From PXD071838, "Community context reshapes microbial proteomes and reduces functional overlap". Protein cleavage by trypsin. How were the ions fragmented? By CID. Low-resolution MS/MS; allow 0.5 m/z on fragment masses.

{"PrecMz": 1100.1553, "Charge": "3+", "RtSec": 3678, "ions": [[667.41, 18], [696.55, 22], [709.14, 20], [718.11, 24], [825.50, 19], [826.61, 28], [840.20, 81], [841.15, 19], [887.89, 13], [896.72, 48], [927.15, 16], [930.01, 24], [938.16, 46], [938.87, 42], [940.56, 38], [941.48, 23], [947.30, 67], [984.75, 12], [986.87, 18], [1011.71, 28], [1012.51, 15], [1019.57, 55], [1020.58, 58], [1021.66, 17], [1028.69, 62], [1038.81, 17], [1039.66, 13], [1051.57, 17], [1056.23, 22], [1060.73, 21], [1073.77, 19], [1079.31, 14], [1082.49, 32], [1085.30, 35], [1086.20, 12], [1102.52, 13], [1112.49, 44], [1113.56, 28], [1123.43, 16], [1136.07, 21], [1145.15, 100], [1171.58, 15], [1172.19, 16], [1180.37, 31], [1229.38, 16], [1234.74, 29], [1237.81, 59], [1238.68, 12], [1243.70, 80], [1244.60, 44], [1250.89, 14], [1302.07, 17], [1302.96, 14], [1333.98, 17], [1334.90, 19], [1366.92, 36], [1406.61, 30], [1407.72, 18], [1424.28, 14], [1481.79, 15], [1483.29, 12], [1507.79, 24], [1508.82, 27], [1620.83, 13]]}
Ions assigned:
ion	m/z
b12++	667.41
y5	696.55
b13++	718.11
y6	825.50
b15++	840.20
b16++	896.72
b17-H2O++	938.16
y7	940.56
y7 13C	941.48
b17++	947.30
y8	1011.71
y8 13C	1012.51
b9-H2O	1020.58
b9-H2O 13C	1021.66
b18++	1028.69
b9	1038.81
b9 13C	1039.66
y18++	1082.49
b19-H2O++	1085.30
y9	1112.49
y9 13C	1113.56
b21++	1180.37
b11	1234.74
b22++	1237.81
y10	1243.70
y10 13C	1244.60
b12	1333.98
b24++	1366.92
y11	1406.61
y11 13C	1407.72
b25++	1424.28
y12	1507.79
y12 13C	1508.82
y13	1620.83
Best match: RVDHTDAENPVVTDEITYMTADEEDNYR
Est. probability: 0.99
Calculated mass: 3297.4368 Da | Share of listed intensity explained: 64% | Backbone bonds with an ion: 16 of 27 | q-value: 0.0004 | Protein: DNA-directed RNA polymerase subunit beta (rpoB, A0A1M5ZRY5) | Taxon: Butyrivibrio fibrisolvens | Neutral mass: 3297.444 Da